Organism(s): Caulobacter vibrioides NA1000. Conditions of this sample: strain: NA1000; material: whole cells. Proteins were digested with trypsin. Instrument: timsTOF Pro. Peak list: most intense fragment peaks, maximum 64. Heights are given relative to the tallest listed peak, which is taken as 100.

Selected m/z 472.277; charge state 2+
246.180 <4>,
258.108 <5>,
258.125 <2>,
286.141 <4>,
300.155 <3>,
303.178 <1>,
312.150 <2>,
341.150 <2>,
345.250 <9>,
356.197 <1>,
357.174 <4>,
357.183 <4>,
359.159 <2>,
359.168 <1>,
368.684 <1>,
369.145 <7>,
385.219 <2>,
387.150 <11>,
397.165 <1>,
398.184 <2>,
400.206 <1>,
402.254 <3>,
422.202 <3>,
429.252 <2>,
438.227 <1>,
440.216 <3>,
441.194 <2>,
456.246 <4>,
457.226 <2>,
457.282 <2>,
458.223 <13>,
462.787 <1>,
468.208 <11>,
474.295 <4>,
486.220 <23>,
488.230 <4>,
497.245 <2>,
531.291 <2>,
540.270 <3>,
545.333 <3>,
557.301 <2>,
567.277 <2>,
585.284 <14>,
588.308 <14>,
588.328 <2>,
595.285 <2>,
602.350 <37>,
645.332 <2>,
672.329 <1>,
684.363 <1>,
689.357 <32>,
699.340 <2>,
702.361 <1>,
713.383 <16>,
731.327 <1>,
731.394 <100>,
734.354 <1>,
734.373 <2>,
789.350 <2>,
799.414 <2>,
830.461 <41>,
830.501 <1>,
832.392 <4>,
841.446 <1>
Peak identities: 246.180 -> y2 | 258.108 -> int EGA | 286.141 -> int VEG | 300.155 -> int AEV | 345.250 -> y3 | 357.174 -> int VEGA | 387.150 -> int EGAE | 474.295 -> y4 | 545.333 -> y5 | 602.350 -> y6 | 713.383 -> y7-H2O | 731.394 -> y7 | 830.461 -> y8
Interpretation: IVEGAEVVK
Match confidence: secure, 99%
Could also be: n/a
Chemical formula: C42H74N10O14
Monoisotopic mass: 942.5386 Da
Matched intensity: 54%
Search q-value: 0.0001
Species: Caulobacter vibrioides
Order not fixed by the main ion series: V8-K9